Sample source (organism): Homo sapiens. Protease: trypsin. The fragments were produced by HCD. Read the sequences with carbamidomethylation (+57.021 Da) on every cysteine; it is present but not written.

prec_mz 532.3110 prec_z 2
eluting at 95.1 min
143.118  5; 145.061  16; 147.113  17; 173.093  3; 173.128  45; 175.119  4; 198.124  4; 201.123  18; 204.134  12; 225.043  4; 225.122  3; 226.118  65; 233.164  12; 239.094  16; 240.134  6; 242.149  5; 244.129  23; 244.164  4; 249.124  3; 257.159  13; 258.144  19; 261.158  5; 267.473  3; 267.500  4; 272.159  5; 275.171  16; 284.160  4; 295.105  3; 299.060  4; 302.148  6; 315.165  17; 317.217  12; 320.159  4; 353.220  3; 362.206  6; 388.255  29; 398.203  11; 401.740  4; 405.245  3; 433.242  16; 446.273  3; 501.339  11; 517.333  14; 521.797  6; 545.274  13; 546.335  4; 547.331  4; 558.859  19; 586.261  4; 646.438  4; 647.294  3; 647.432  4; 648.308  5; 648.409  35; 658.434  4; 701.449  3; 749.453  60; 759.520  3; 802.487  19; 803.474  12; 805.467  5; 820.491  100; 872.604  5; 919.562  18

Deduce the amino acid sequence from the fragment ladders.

Neutral precursor mass: 1062.607 Da, from m/z 532.3110 at charge 2+.

Stepping through the y ions from the C-terminus, beginning from water plus a proton (19.018):
y1 147.113: +128.095 = K
y2 275.171: +128.058 = Q
y3 388.255: +113.084 = L/I
y4 501.339: +113.084 = L/I
y5 648.409: +147.070 = F
y6 749.453: +101.044 = T
y7 820.491: +71.038 = A
y8 919.562: +99.071 = V
Subtract the last y ion from the whole peptide (MH+): 144.05 = possibly G + S

For the b series, read from the N-terminus and start from a proton (1.007):
b? 145.061: +144.054 = possibly G + S
b? 244.129: +99.068 = V
b? 315.165: +71.036 = A

Together the steps give [144.054 Da]VATFLLQK, with each open stretch written as its mass. Read L as L or I.

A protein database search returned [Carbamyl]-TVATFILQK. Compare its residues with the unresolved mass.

[Carbamyl]-T accounts for the 144.054 gap (calc. 144.053).
Peptide mass: 1062.607 Da (calculated).

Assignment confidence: 99%
Labelled peaks: 820.491 is y_7, 226.118 is b_2-H2O, 749.453 is y_6, 648.409 is y_5, 388.255 is y_3, 244.129 is b_2, 802.487 is y_7-H2O, 258.144 is y_2-NH3, 919.562 is y_8, 147.113 is y_1, 315.165 is b_3, 433.242 is internal ATFI, 275.171 is y_2, 145.061 is b_1, 545.274 is b_5-H2O, 257.159 is y_2-H2O, 233.164 is internal FI-CO, 398.203 is b_4-H2O, 501.339 is y_4, 302.148 is internal ATF-H2O, 362.206 is internal TFI, 261.158 is internal FI, 242.149 is internal LQ, 272.159 is internal VAT, 320.159 is internal ATF, 401.740 is y_7-H2O++, 249.124 is internal TF, 173.093 is internal AT